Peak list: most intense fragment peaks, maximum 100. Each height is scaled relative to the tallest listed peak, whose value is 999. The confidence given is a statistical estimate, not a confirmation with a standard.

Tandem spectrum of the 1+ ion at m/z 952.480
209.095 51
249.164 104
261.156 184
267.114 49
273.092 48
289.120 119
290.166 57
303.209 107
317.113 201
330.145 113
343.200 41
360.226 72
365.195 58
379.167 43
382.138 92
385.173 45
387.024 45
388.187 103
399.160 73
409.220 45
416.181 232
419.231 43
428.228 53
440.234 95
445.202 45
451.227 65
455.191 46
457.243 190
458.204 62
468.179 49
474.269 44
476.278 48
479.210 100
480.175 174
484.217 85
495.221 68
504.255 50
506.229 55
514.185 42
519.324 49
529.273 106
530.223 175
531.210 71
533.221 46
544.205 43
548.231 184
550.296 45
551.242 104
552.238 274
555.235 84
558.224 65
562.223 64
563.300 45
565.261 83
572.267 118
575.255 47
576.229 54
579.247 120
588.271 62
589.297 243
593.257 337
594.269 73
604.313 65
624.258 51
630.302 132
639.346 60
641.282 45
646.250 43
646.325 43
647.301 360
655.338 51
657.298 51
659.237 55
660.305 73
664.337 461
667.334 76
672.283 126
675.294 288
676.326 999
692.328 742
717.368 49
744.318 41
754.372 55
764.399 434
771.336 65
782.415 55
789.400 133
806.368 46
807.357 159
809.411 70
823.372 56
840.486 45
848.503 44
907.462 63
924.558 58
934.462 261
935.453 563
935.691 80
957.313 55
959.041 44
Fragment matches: y2 (261.156), y3 (360.226), y4 (474.269), y5 (589.297), y6 (676.326), y7 (789.400), b4 (479.210), b5 (593.257), b6 (692.328), b7 (806.368), y4-NH3 (457.243), y5-NH3 (572.267), b5-H2O (575.255), b5-NH3 (576.229), b6-NH3 (675.294), a2 (249.164), a5 (565.261), a6 (664.337), precursor-H2O (934.462), precursor-NH3 (935.453), internal-SDN (317.113), internal-SDNV (416.181), b5 13C (594.269)
Rank 1: YISDNVNK (confidence 99%)
Chemical formula: C41H65N11O15
Intensity explained: 47%
Protein's organism: Homo sapiens
Order not fixed by the main ion series: none

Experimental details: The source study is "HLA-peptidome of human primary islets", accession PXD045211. This sample is of Homo sapiens origin. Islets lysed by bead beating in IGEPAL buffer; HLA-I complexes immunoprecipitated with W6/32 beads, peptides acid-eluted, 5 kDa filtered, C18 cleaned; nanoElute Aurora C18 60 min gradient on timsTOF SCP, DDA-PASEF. Sample conditions: material: pancreatic islets; clinical group: non-diabetic donor; treatment: none (untreated); extract: HLA class I-bound peptides (W6/32 immunoprecipitation). The samples were not digested with a protease. Acquisition was done on timsTOF SCP.